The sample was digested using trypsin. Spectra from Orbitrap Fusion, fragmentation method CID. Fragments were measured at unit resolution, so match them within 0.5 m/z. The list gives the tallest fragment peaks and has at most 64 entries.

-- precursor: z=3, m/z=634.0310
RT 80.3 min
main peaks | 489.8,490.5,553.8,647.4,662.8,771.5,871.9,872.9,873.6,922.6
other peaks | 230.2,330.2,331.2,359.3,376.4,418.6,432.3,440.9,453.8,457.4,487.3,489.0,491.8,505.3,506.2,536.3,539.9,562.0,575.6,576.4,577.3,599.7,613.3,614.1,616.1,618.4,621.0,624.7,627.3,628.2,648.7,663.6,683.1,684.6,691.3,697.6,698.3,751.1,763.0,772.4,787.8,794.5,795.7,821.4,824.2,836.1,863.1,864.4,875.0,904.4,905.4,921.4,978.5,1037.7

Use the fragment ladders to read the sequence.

The precursor, m/z 634.0310 with charge state 3+, has neutral mass 1899.071 Da.

y ions read from the C-terminal end; the starting point is water plus a proton (19.018):
y1 376.4: +357.4 = K(+229.16)
y2 505.3: +128.9 = E
y3 576.4: +71.1 = A
y4 647.4: +71.0 = A
y5 794.5: +147.1 = F
y6 922.6: +128.1 = Q
y7 1037.7: +115.1 = D
Remainder from the last y ion to MH+: 862.4 = a gap, left open

What the steps support is [862.4 Da]DQFAAEK(+229.16); they leave the rest open.

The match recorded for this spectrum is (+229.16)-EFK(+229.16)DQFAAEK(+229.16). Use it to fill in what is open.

862.4 = (+229.16)-EFK(+229.16) (calculated 862.532)
Whole peptide: calculated 1899.071 Da, measured 1899.071.

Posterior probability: 0.99
Ion assignments: 376.4 [y1 +K(+229.16)], 505.3 [y2 +E], 576.4 [y3 +A], 647.4 [y4 +A], 794.5 [y5 +F], 922.6 [y6 +Q], 1037.7 [y7 +D], 771.5 [y9++ +FK(+229.16)], 978.5 [b4], 489.8 [b4++], 553.8 [b5++ +Q], 627.3 [b6++ +F], 662.8 [b7++ +A], 487.3 [y2-H2O], 618.4 [b6-H2O++], 698.3 [y8++ or b8++], 577.3 [y3 iso1], 795.7 [y5 iso1]